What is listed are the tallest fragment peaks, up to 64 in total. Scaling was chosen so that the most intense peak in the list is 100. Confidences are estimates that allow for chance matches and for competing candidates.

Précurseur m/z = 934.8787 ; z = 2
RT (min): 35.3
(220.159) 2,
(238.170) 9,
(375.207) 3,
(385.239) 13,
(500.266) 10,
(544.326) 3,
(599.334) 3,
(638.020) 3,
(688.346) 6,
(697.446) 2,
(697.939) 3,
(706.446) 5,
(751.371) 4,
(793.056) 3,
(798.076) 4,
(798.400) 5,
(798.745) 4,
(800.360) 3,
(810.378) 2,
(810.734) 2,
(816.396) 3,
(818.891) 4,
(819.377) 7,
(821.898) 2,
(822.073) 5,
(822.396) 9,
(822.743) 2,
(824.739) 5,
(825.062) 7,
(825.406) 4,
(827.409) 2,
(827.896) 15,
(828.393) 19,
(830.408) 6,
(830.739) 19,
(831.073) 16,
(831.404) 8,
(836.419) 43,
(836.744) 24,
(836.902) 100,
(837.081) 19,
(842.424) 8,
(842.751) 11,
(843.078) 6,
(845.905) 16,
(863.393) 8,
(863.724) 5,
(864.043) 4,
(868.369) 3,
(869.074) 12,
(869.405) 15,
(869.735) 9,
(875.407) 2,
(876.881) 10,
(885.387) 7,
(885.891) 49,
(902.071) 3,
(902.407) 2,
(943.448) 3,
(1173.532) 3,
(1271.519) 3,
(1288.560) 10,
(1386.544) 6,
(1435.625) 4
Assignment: GNGS(ph)GGSR(+6)ENS(ph)TVDFSK(+4)
Chance of being right: 0.45
Close rivals: GNGS(ph)GGS(ph)R(+6)ENSTVDFSK(+4), probability 0.20; GNGS(ph)GGSR(+6)ENST(ph)VDFSK(+4), probability 0.20
These differ only in where the modification sits.
Protein match: Sodium bicarbonate cotransporter 3 (SLC4A7, Q9Y6M7)
Residues: 397-413
Organism: Homo sapiens
Measured neutral mass: 1867.743 Da
Peak labels, taking the likeliest candidate:
y2-H2O: 220.159
y2: 238.170
y3: 385.239
y4: 500.266
y5: 599.334
y13-H3PO4++: 688.346
y15-H3PO4++: 800.360
prec-H3PO4++: 885.891
b13-H3PO4: 1271.519
b14-H3PO4: 1386.544

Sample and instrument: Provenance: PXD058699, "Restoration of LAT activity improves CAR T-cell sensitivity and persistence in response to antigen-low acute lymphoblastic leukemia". Source species: Homo sapiens. Conditions of this sample: strain: Jurkat (CD22BBz CAR clone) co-incubated with NALM6; material: cells; time: 15 min co-incubation; extract: phosphopeptides (TiO2 and Fe-NTA enrichment); fraction: high pH fraction 6. Digested with trypsin. Run on Q Exactive HF-X, fragmented with HCD.